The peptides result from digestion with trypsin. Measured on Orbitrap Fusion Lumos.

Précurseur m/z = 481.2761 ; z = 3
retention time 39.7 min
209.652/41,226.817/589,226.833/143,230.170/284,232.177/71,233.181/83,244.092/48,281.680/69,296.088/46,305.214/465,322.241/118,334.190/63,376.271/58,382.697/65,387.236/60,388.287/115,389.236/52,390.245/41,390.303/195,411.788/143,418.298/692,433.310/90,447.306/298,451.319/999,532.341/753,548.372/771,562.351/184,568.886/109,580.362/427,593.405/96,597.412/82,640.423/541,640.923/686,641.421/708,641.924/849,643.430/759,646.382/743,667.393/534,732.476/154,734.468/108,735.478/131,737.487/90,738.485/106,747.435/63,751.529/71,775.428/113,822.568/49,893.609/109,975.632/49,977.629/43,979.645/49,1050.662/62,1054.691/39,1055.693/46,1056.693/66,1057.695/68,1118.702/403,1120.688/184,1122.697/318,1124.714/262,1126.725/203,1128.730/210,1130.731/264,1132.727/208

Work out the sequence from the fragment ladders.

The precursor, m/z 481.2761 with charge state 3+, has neutral mass 1440.806 Da.

y ions, from the C-terminus, starting at water plus a proton (19.018):
y1 451.319: +432.301 = K(+304.21)
y2 580.362: +129.043 = E
y3 667.393: +87.031 = S
Last y ion to MH+: 774.42 = a gap that this step does not resolve

From the N-terminus, the b series, with one proton (1.007) as its origin:
b1 418.298: +417.291 = L/I with the terminal +304.21
b2 532.341: +114.043 = N
b3 646.382: +114.041 = N
b4 775.428: +129.046 = E
What remains between the final b ion and the whole peptide (MH+, less water)? 648.38 = a gap that this step does not resolve

Peptide match (+304.21)-INNESEK(+304.21); calc. mass 1440.807 Da. The mass differences alone cannot distinguish L from I.

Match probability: 0.99
Interpreted peaks:
m/z 281.680: y2-H2O++
m/z 305.214: whole tag
m/z 390.303: a1
m/z 418.298: b1
m/z 433.310: y1-H2O
m/z 451.319: y1
m/z 532.341: b2
m/z 562.351: y2-H2O
m/z 580.362: y2
m/z 646.382: b3
m/z 667.393: y3
m/z 747.435: a4
m/z 775.428: b4